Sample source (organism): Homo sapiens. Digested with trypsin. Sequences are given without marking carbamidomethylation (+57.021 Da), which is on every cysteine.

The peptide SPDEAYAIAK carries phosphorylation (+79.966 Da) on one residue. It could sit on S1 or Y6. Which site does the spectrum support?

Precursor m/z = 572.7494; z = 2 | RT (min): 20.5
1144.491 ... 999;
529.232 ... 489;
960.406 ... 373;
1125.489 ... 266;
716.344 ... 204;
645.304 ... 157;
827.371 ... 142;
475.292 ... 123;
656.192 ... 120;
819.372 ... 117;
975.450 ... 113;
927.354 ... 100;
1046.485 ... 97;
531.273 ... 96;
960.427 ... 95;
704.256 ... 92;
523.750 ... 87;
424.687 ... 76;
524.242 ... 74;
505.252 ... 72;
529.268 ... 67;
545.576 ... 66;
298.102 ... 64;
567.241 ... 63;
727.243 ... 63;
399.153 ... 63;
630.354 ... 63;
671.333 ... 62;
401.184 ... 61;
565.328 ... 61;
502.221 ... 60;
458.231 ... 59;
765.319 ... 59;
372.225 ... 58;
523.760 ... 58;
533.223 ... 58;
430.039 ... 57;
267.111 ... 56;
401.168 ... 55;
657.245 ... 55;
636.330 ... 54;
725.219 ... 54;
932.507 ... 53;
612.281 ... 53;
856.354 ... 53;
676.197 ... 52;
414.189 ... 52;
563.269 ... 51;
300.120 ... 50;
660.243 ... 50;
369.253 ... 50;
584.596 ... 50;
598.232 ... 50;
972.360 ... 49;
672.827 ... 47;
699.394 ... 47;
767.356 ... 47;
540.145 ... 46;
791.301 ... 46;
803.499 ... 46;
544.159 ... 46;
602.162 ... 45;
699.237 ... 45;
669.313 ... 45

Evidence: y9++ at 529.232, y6 at 716.344 and y8 at 960.406. Fits Y6. Does not fit S1. The modification lies on Y6, hence SPDEAY[+79.9663]AIAK.

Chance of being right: 0.99
Assignments: [(645.304, "y5"), (716.344, "y6"), (960.406, "y8"), (529.232, "y9++"), (300.120, "b3"), (927.354, "b8"), (827.371, "y7-H2O"), (414.189, "y7-H2O++"), (725.219, "b6-H2O"), (523.760, "p-H3PO4++"), (1144.491, "p")]